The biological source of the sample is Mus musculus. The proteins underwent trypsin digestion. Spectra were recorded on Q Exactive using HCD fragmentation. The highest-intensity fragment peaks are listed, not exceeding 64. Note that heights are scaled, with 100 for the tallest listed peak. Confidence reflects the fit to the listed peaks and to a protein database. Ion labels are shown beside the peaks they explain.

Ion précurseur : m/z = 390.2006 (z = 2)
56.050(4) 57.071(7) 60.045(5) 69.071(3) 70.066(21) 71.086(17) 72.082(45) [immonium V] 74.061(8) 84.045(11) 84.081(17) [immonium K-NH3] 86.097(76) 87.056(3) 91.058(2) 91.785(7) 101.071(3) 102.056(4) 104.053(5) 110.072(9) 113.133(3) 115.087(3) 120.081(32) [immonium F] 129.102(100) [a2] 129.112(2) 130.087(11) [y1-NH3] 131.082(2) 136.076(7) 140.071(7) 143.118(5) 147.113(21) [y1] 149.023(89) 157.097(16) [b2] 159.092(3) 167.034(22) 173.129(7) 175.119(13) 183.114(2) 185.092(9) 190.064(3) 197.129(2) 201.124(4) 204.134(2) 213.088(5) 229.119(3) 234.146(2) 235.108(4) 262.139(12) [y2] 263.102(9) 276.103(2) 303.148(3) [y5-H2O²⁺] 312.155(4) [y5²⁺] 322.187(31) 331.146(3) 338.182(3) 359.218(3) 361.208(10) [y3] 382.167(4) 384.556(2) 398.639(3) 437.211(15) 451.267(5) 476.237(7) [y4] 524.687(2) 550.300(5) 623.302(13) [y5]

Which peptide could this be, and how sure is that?
GVFDVDK - high, 98%

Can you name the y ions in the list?
y1, y2, y3, y4 and y5.

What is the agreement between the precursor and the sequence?
The computed m/z is 390.2003; the error is therefore +0.7 ppm.